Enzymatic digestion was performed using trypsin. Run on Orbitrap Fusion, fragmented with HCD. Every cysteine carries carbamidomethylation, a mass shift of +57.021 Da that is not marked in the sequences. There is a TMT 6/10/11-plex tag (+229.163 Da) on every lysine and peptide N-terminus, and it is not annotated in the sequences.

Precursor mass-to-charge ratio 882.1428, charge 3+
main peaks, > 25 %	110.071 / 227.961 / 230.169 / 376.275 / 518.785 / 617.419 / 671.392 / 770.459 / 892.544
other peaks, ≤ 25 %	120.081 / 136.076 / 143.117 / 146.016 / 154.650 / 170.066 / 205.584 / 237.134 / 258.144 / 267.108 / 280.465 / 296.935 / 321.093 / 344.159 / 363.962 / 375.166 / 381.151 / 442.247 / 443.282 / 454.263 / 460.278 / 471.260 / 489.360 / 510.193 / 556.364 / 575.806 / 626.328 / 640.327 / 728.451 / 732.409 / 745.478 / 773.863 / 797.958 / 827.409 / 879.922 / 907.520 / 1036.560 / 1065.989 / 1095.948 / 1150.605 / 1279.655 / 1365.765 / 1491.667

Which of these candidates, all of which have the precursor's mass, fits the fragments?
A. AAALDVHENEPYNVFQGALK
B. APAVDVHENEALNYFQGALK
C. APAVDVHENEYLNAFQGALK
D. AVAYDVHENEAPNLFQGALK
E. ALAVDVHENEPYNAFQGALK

It is A, AAALDVHENEPYNVFQGALK.

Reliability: 0.99
Marked peaks: 671.392 -> b5 | 110.071 -> Imm-H | 770.459 -> b6 | 230.169 -> whole tag | 376.275 -> y1 | 617.419 -> y4 | 518.785 -> b8(2+) | 892.544 -> y6 | 640.327 -> b10(2+) | 575.806 -> b9(2+) | 375.166 -> int PYN | 745.478 -> y5 | 120.081 -> Imm-F | 454.263 -> b7(2+) | 443.282 -> b3 | 728.451 -> y5-17 | 1365.765 -> y10 | 907.520 -> b7 | 1279.655 -> b10 | 1036.560 -> b8 | 136.076 -> Imm-Y | 1150.605 -> b9 | 237.134 -> int VH | 489.360 -> y2 | 827.409 -> b13(2+) | 510.193 -> int HENE | 381.151 -> int HEN | 267.108 -> int HE | 556.364 -> b4